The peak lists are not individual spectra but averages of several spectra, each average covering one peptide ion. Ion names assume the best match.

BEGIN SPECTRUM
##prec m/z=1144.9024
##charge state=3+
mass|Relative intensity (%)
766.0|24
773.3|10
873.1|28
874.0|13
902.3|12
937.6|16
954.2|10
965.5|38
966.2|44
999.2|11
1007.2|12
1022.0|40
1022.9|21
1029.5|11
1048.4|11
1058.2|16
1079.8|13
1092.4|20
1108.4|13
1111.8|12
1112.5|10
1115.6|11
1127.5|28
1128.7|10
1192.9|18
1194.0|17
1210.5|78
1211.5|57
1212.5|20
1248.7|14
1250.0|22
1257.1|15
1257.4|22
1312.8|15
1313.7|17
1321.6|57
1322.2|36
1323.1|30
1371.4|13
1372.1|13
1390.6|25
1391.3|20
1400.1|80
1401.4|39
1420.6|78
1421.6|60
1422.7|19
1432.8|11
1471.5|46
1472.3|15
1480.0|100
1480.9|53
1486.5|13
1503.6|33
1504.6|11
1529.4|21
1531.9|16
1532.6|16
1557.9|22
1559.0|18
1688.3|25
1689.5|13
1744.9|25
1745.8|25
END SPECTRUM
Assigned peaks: 773.3 (b8-H2O); 873.1 (y15^2); 902.3 (b9-H2O); 965.5 (y17^2); 966.2 (y8); 1007.2 (b19^2); 1022.0 (y18^2); 1048.4 (b10); 1079.8 (y19^2); 1092.4 (y29^3); 1112.5 (b21^2); 1192.9 (y21^2); 1210.5 (y10); 1211.5 (y10 iso1); 1257.1 (y22^2); 1321.6 (y23^2); 1371.4 (y24^2); 1400.1 (y25^2); 1420.6 (y12); 1421.6 (y12 iso1); 1480.0 (y26^2); 1486.5 (b14-NH3); 1503.6 (b14); 1504.6 (b14 iso1); 1529.4 (y27^2); 1557.9 (y28^2); 1744.9 (y15); 1745.8 (y15 iso1)
Proposed peptide: TGC(+57.02)GVC(+57.02)GVEQLNDIGKPVQPLPFTQTFDLNK - almost certain, 99%
Monoisotopic mass: 3431.6854 Da | Intensity explained: 57% | Backbone bonds with an ion: 16 of 30 | Species: Escherichia coli

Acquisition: The sample under study is from Escherichia coli. Fragmentation type: CID. Expect fragment mass errors of up to 0.5 m/z.